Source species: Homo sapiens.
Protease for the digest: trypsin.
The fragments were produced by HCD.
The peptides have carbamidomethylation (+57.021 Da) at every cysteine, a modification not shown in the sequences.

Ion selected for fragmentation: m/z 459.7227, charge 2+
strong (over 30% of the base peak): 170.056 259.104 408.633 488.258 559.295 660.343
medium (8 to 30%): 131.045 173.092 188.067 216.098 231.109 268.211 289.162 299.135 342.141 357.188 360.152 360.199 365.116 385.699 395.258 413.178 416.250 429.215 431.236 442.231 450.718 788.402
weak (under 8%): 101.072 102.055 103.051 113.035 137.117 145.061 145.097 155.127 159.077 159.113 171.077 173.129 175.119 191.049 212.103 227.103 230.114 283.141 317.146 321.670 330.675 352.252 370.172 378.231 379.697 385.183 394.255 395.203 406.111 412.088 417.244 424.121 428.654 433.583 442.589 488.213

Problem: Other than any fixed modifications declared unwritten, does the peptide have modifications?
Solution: Yes: carbamylation on the N-terminus.

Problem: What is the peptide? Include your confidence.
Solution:
#1 (+43.01)-SGATAGAAGGR (confidence 0.99)

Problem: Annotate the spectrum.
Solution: {"103.05": "a1+", "131.05": "b1+", "145.10": "internal AT-CO", "170.06": "b2-H2O+", "173.09": "internal AT", "175.12": "y1+", "188.07": "b2+", "212.10": "internal GAT-H2O", "230.11": "internal GAT", "231.11": "a3+", "259.10": "b3+", "289.16": "y3+", "321.67": "y8-H2O++", "330.68": "y8++", "342.14": "b4-H2O+", "357.19": "y9-H2O++", "360.15": "b4+", "360.20": "y4+", "385.70": "y10-H2O++", "413.18": "b5-H2O+", "431.24": "y5+", "450.72": "prec-H2O++", "488.21": "b6+", "488.26": "y6+", "559.30": "y7+", "660.34": "y8+", "788.40": "y10+"}

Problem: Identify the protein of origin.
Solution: T-complex protein 1 subunit delta (CCT4, P50991), residues 9 to 19.

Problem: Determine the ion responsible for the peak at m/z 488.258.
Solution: Peak m/z 488.258 -> y6+: the last 6 residues (GAAGGR), charge 1+.